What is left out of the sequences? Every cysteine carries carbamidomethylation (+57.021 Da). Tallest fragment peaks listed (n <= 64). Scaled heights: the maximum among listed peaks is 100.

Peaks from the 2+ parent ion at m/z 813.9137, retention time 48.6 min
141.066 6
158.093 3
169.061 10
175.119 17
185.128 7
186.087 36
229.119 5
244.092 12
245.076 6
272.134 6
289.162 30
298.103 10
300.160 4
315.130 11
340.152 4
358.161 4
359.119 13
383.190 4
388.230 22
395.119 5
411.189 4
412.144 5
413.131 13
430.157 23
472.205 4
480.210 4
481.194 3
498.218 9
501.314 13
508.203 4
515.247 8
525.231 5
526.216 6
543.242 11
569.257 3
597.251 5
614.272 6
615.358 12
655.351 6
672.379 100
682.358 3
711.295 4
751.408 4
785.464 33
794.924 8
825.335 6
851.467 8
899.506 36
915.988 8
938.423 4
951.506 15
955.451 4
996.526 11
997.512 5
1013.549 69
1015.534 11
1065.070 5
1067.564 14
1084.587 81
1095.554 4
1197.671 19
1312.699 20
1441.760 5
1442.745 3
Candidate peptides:
1. ANEDLANNIGNLVNR (99%)
Precursor mass error: +0.4 ppm | Share of listed intensity explained: 85% | Bonds covered: 13 of 14 | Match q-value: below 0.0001 | From protein: methionine--tRNA ligase (metG, Q0RS10) | Position in protein: 349-363
Peak identities:
a2	158.093
b2-17	169.061
y1	175.119
int(LA)	185.128
b2	186.087
int(DL)	229.119
int(NE)	244.092
int(ED)	245.076
y2-17	272.134
y2	289.162
b3-17	298.103
b3	315.130
int(EDL-18)	340.152
int(EDL)	358.161
int(NED)	359.119
y3	388.230
b4-18	412.144
b4-17	413.131
b4	430.157
int(NEDL)	472.205
y4	501.314
a5	515.247
b5-18	525.231
b5-17	526.216
b5	543.242
b6-17	597.251
b6	614.272
y5	615.358
y6-17	655.351
y6	672.379
b7-17	711.295
y7	785.464
b8-17	825.335
y8	899.506
b9-17	938.423
b9	955.451
y9-17	996.526
y9	1013.549
y10-17	1067.564
y10	1084.587
y11	1197.671
y12	1312.699

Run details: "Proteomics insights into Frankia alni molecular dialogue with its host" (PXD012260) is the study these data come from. Source organism: Frankia alni ACN14a. Recorded for this sample: strain: ACN14a. Enzyme used for proteolysis: trypsin. Recorded on Q Exactive.